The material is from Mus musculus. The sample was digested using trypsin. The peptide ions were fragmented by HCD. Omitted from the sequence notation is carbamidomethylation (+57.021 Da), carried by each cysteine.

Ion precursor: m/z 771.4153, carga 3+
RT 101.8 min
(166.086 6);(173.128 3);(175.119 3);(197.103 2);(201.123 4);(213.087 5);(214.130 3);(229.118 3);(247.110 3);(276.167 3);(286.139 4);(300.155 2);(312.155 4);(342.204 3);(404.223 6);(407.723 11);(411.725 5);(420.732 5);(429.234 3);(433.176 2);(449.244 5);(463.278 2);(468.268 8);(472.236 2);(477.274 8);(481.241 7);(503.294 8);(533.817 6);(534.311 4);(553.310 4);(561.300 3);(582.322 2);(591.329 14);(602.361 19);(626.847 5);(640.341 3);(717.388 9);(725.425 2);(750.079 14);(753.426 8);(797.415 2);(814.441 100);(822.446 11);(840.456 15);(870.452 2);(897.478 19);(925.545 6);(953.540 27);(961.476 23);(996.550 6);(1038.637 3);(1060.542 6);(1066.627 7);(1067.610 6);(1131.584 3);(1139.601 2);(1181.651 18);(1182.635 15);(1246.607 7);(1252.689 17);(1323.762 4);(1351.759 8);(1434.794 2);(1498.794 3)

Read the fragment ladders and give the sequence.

The neutral mass of the precursor (m/z 771.4153, 3+) is 2311.224 Da.

Stepping through the y ions from the C-terminus, beginning from water plus a proton (19.018):
y1 175.119: +156.101 = R
y2 276.167: +101.048 = T
y3 404.223: +128.056 = Q
y4 503.294: +99.071 = V
y5 602.361: +99.067 = V
y6 717.388: +115.027 = D
y7 814.441: +97.053 = P
y8 961.476: +147.035 = M(+15.99)
y9 1060.542: +99.066 = V
y10 1131.584: +71.042 = A
y11 1246.607: +115.023 = D
The last y ion falls 1065.62 short of MH+, which corresponds to a gap, not read here

b series, N-terminal residue first, counted from a proton (1.007):
b2 214.130: +213.123 = maybe G + R, or N + V; order not shown
b 553.310: +339.180 = a gap, not read here
b 640.341: +87.031 = S
b 753.426: +113.085 = L/I
b 840.456: +87.030 = S
b 953.540: +113.084 = L/I
b 1066.627: +113.087 = L/I
b 1181.651: +115.024 = D
b 1252.689: +71.038 = A
b 1351.759: +99.070 = V
b 1498.794: +147.035 = M(+15.99)

From these steps alone: {213.123}{339.180}SLSLLDAVM[+15.9949]PDVVQTR. Each L may be isoleucine.

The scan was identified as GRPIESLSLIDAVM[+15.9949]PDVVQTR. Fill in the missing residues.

213.123 Da is GR, whose residues add up to 213.123.
339.180 Da is PIE, whose residues add up to 339.179.
The peptide's calculated mass is 2311.221 Da.

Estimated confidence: 0.99
Fragment annotation: 173.13 internal SL-CO, 175.12 y1, 197.10 b2-NH3, 201.12 internal SL, 213.09 internal PD, 214.13 b2, 229.12 internal ID, 247.11 internal VM[+15.9949], 276.17 y2, 286.14 internal DAV, 300.16 internal IDA, 312.16 internal PDV, 342.20 internal LID, 404.22 y3, 407.72 y7^2+, 411.73 b8-H2O^2+, 420.73 b8^2+, 429.23 internal SLID, 433.18 internal DAVM[+15.9949], 449.24 y8-CH4SO^2+, 468.27 b9-H2O^2+, 472.24 y8-H2O^2+, 477.27 b9^2+, 481.24 y8^2+, 503.29 y4, 533.82 b10^2+, 553.31 b5, 582.32 b11-H2O^2+, 591.33 b11^2+, 602.36 y5, 626.85 b12^2+, 640.34 b6, 717.39 y6, 725.43 a7, 750.08 parent-CH4SO^3+, 753.43 b7, 797.42 y7-NH3, 814.44 y7, 822.45 b8-H2O, 840.46 b8, 897.48 y8-CH4SO, 925.55 a9, 953.54 b9, 961.48 y8, 996.55 y9-CH4SO, 1060.54 y9, 1066.63 b10, 1131.58 y10, 1181.65 b11, 1246.61 y11, 1252.69 b12, 1323.76 a13, 1351.76 b13, 1434.79 b14-CH4SO, 1498.79 b14